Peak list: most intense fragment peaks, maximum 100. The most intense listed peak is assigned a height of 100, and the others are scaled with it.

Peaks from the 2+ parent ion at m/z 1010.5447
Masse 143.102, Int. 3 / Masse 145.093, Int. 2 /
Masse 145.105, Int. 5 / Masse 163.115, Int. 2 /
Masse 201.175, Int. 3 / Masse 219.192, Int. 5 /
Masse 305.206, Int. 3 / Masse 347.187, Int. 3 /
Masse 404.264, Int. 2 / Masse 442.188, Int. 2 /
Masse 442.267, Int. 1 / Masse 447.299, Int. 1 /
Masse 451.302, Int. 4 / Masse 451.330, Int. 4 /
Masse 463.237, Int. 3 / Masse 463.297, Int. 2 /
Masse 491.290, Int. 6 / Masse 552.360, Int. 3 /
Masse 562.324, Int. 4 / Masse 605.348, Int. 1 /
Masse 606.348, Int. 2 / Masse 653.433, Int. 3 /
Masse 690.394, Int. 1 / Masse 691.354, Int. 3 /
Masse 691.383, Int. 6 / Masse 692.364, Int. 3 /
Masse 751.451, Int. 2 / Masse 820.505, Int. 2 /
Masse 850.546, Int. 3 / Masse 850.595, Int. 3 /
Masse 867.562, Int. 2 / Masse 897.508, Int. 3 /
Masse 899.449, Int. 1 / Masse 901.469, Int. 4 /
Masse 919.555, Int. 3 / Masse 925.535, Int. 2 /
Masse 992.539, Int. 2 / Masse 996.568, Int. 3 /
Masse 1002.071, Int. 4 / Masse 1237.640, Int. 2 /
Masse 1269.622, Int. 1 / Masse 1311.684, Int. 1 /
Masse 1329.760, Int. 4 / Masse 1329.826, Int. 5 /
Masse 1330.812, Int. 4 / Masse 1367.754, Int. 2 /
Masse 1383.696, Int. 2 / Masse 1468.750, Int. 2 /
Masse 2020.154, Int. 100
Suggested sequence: [iTRAQ8plex]-WAEPHVETITTK[iTRAQ8plex] (strong, 90%)
Molecular formula: C78[13C]14H146N22[15N]2O26 | Precursor error: -24.8 ppm | Share of listed intensity explained: 16%
Fragment matches: a1 = 463.297, b1 = 491.290, y2 = 552.360, b2 = 562.324, b3 = 691.383, y5 = 867.562, y6 = 996.568, p-NH3(2+) = 1002.071, y9 = 1329.760, b10 = 1468.750

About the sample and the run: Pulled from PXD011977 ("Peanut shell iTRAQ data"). Origin (species): Arachis hypogaea. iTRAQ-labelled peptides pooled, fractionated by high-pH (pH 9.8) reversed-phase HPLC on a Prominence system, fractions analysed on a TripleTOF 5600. Experimental condition: run type: fraction series; material: shell; extract: high-pH reversed-phase peptide fraction; itraq channels: mixed treatment conditions. Protease used: trypsin. Instrument of acquisition: TripleTOF 5600.